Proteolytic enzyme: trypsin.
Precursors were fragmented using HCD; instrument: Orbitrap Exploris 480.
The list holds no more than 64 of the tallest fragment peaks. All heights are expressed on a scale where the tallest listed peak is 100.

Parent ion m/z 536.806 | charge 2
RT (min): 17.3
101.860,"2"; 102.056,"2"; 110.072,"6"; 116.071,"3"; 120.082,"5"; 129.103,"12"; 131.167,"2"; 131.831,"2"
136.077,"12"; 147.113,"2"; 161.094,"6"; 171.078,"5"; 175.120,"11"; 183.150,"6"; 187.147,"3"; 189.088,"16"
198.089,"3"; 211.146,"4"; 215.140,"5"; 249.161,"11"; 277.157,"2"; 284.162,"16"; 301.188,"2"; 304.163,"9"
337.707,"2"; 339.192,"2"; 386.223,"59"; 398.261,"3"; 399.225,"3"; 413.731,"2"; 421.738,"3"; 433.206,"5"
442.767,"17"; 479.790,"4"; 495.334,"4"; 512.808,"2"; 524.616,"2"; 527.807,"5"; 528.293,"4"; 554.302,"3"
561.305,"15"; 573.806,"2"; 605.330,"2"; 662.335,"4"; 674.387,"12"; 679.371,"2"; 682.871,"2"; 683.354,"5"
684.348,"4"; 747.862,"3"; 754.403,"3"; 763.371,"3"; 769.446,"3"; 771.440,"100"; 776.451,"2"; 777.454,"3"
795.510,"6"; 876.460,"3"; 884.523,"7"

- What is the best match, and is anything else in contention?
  {"STLPIKEER": "firm"}

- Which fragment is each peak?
  immonium E 102.056 | a2 161.094 | b2-H2O 171.078 | y1 175.120 | int. LP-CO 183.150 | b2 189.088 | int. LP 211.146 | int. TL 215.140 | b3-H2O 284.162 | y2 304.163 | y6²⁺ 386.223 | b4 399.225 | y3 433.206 | y7²⁺ 442.767 | parent-H2O²⁺ 527.807 | parent-NH3²⁺ 528.293 | y4 561.305 | y5 674.387 | b7 769.446 | y6 771.440 | y7 884.523

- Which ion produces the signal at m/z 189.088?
  The signal at m/z 189.088 corresponds to b2, namely the first 2 residues (ST), charge 1+.

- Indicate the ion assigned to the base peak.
  m/z 771.440 = y6; the last 6 residues (PIKEER), charge 1+.

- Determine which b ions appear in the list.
  b2, b4 and b7.